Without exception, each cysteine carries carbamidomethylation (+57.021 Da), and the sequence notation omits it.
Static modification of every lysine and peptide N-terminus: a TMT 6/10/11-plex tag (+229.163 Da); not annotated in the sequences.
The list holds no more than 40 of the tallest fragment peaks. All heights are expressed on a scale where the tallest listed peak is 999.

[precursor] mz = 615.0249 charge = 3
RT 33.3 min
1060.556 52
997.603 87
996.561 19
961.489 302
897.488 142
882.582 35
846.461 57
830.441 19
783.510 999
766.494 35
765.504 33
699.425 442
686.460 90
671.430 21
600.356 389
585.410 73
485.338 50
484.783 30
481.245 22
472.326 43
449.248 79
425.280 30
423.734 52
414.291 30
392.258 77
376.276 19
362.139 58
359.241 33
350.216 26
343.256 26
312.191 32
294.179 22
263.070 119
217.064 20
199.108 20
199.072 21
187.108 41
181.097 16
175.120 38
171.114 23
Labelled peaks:
175.120	y1 +R
359.241	y3 +IA
472.326	y4 +I
585.410	y5 +L
686.460	y6 +T
783.510	y7 +P
392.258	y7^2
882.582	y8 +V
997.603	y9 +D
343.256	b1 +L
414.291	b2 +A
600.356	b4 +AD
699.425	b5 +V
846.461	b6 +M(+15.99)
961.489	b7 +D
1060.556	b8 +V
765.504	y7-18
897.488	b7-64
996.561	b8-64
671.430	a5
171.114	int(PT-28)
181.097	int(PT-18)
199.108	int(PT)
263.070	int(M(+15.99)D)
312.191	int(PTL)
362.139	int(DVM(+15.99))
425.280	int(PTLI)
Call: LAADVM(+15.99)DVPTLIIAR
ID confidence: 0.99
Lower-ranked matches: none
Modifications: oxidation on M6; Chemical formula: C79[13C]4H144N19[15N]O24S; Calculated mass: 1842.0488 Da; Precursor mass error: +2.2 ppm; Explained intensity: 88%; Bond coverage: 12 of 14; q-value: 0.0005; Taxon: Chlamydomonas reinhardtii

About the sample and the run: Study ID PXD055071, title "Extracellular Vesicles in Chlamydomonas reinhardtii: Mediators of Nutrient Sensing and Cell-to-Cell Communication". This one is from Chlamydomonas reinhardtii. The sample: material: extracellular vesicles from culture medium. Digest: trypsin. Fragmentation by HCD; spectra measured on Orbitrap Fusion.